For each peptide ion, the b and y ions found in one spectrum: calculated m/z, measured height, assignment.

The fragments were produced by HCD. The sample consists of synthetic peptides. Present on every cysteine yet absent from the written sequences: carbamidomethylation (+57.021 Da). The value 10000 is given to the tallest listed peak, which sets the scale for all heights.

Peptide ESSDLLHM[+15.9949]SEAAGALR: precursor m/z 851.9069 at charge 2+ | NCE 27
175.12 [2727] [y1] 416.26 [1970] [y4] 419.14 [2122] [b4] 487.30 [909] [y5] 529.76 [7578] [y10++] 532.22 [2576] [b5] 558.34 [2576] [y6] 586.30 [3030] [y11++]
642.84 [4546] [y12++] 645.31 [1666] [b6] 687.38 [1515] [y7] 700.35 [606] [y13++] 743.87 [3181] [y14++] 774.41 [6514] [y8] 782.37 [4546] [b7] 787.39 [3181] [y15++]
921.45 [7271] [y9] 929.40 [2273] [b8] 1058.50 [10000] [y10] 1145.48 [1818] [b10] 1171.59 [3484] [y11] 1287.55 [454] [b12]

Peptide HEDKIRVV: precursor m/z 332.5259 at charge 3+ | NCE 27
118.09 [900] [y1] 217.15 [400] [y2] 243.67 [300] [y4++] 255.62 [300] [b4++] 267.11 [5200] [b2] 307.72 [900] [y5++] 312.16 [600] [b5++] 365.23 [600] [y6++]
373.26 [10000] [y3] 382.14 [4099] [b3] 390.21 [3201] [b6++] 429.76 [200] [y7++] 439.75 [700] [b7++] 486.34 [9502] [y4] 510.23 [1500] [b4] 614.43 [300] [y5]
623.31 [100] [b5]

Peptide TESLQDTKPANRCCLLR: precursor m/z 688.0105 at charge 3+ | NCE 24
175.12 [800] [y1] 231.10 [4199] [b2] 318.13 [2200] [b3] 431.21 [600] [b4] 559.27 [600] [b5] 580.29 [3401] [y9++] 644.34 [1801] [y10++] 671.34 [400] [b12++]
674.30 [800] [b6] 694.87 [5000] [y11++] 752.38 [6802] [y12++] 775.35 [400] [b7] 816.41 [8198] [y13++] 872.95 [2200] [y14++] 916.47 [10000] [y15++] 944.46 [400] [b16++]
980.99 [200] [y16++]

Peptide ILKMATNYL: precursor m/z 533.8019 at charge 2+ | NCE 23
132.10 [6499] [y1] 227.18 [4800] [b2] 295.17 [4399] [y2] 386.72 [1700] [b7++] 468.25 [5400] [b8++] 510.26 [1600] [y4] 772.44 [7900] [b7] 840.43 [10000] [y7]
935.50 [6602] [b8] 953.51 [2200] [y8]

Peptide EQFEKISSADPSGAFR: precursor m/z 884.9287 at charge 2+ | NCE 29
175.12 [200] [y1] 258.11 [1400] [b2] 322.19 [200] [y2] 405.18 [300] [b3] 534.22 [800] [b4] 618.32 [700] [y12++] 634.33 [10000] [y6] 662.31 [300] [b5]
682.84 [200] [y13++] 749.36 [700] [y7] 756.38 [800] [y14++] 775.40 [2100] [b6] 820.39 [1000] [y8] 862.43 [700] [b7] 907.43 [1500] [y9] 994.46 [6602] [y10]
1107.54 [3701] [y11] 1135.53 [2600] [b10] 1235.64 [1100] [y12] 1364.68 [600] [y13]

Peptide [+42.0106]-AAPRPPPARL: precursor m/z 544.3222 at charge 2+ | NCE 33
132.10 [700] [y1] 185.09 [1100] [b2] 268.15 [1000] [b5++] 277.18 [500] [y5++] 282.14 [100] [b3] 288.20 [300] [y2] 316.68 [800] [b6++] 325.70 [3799] [y6++]
438.25 [6802] [b4] 452.28 [2000] [y8++] 456.29 [600] [y4] 478.77 [4900] [b9++] 553.35 [1300] [y5] 632.35 [400] [b6] 650.40 [10000] [y6] 800.44 [2500] [b8]

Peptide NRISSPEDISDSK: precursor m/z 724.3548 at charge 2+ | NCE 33
147.11 [2727] [y1] 234.14 [9092] [y2] 349.17 [1818] [y3] 436.20 [3635] [y4] 549.29 [2727] [y5] 558.30 [1818] [b5] 784.39 [1818] [b7] 899.42 [10000] [b8]
1012.51 [1818] [b9] 1214.56 [6362] [b11] 1301.60 [909] [b12]

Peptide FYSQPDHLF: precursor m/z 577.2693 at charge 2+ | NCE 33
166.09 [1100] [y1] 279.17 [400] [y2] 311.14 [3999] [b2] 398.17 [900] [b3] 416.23 [2700] [y3] 494.73 [300] [b8++] 531.26 [500] [y4] 628.31 [10000] [y5]
756.37 [300] [y6] 843.40 [6699] [y7] 875.37 [300] [b7] 988.45 [200] [b8] 1006.46 [1400] [y8]

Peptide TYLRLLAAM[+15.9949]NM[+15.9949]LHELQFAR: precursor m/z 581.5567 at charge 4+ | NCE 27
265.12 [900] [b2] 324.20 [200] [b5++] 380.74 [300] [b6++] 393.22 [200] [y3] 416.26 [300] [b7++] 450.74 [200] [y7++] 474.56 [400] [y11+++] 498.24 [500] [y12+++]
507.28 [100] [y8++] 521.28 [200] [y4] 521.92 [300] [y13+++] 534.30 [300] [b4] 580.80 [600] [y9++] 634.37 [200] [y5] 637.82 [1200] [y10++] 647.39 [700] [b5]
649.34 [600] [y16+++] 687.04 [10000] [y17+++] 711.34 [1899] [y11++] 741.39 [2300] [y18+++] 746.86 [1700] [y12++] 760.47 [800] [b6] 763.41 [500] [y6] 782.37 [2500] [y13++]
831.51 [700] [b7] 900.47 [500] [y7] 902.55 [200] [b8]

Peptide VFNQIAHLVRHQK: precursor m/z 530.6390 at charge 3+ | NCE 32
147.11 [2100] [y1] 247.14 [1500] [b2] 275.17 [300] [y2] 412.23 [600] [y3] 459.28 [900] [y7++] 489.25 [500] [b4] 494.79 [1200] [y8++] 551.34 [1400] [y9++]
568.33 [800] [y4] 615.36 [1300] [y10++] 667.40 [1100] [y5] 672.39 [10000] [y11++] 745.92 [5298] [y12++] 780.48 [1100] [y6] 917.54 [1100] [y7] 988.58 [1300] [y8]
1101.66 [400] [y9]

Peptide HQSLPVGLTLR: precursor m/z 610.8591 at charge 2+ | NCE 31
175.12 [800] [y1] 266.12 [6401] [b2] 288.20 [100] [y2] 353.16 [1300] [b3] 378.24 [700] [y7++] 389.25 [300] [y3] 466.24 [1200] [b4] 502.33 [100] [y4]
542.33 [300] [y10++] 559.36 [900] [y5] 658.42 [300] [y6] 662.36 [200] [b6] 755.48 [7700] [y7] 868.56 [1500] [y8] 955.59 [10000] [y9] 1083.65 [3601] [y10]

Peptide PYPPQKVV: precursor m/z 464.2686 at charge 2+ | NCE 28
118.09 [700] [y1] 217.15 [200] [y2] 261.12 [3101] [b2] 285.68 [100] [y5++] 334.21 [4399] [y6++] 345.25 [200] [y3] 358.18 [100] [b3] 405.73 [400] [b7++]
415.74 [200] [y7++] 570.36 [1200] [y5] 583.29 [300] [b5] 667.41 [10000] [y6] 711.38 [300] [b6] 810.45 [100] [b7] 830.48 [400] [y7]

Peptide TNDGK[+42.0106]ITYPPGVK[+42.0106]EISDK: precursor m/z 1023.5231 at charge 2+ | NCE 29
147.11 [100] [y1] 331.12 [200] [b3] 349.17 [400] [y3] 558.25 [900] [b5] 591.30 [400] [y5] 671.34 [400] [b6] 761.40 [500] [y6] 935.45 [400] [b8]
1014.55 [1200] [y9] 1111.60 [10000] [y10] 1274.66 [1300] [y11] 1375.71 [1801] [y12] 1488.79 [600] [y13]

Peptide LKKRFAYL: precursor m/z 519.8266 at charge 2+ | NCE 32
132.10 [1300] [y1] 242.19 [800] [b2] 295.17 [1600] [y2] 372.75 [800] [b6++] 399.24 [200] [y6++] 454.28 [4399] [b7++] 463.28 [5000] [y7++] 526.38 [300] [b4]
669.37 [1400] [y5] 673.45 [200] [b5] 744.49 [2000] [b6] 797.47 [10000] [y6] 907.55 [1200] [b7] 925.56 [2400] [y7]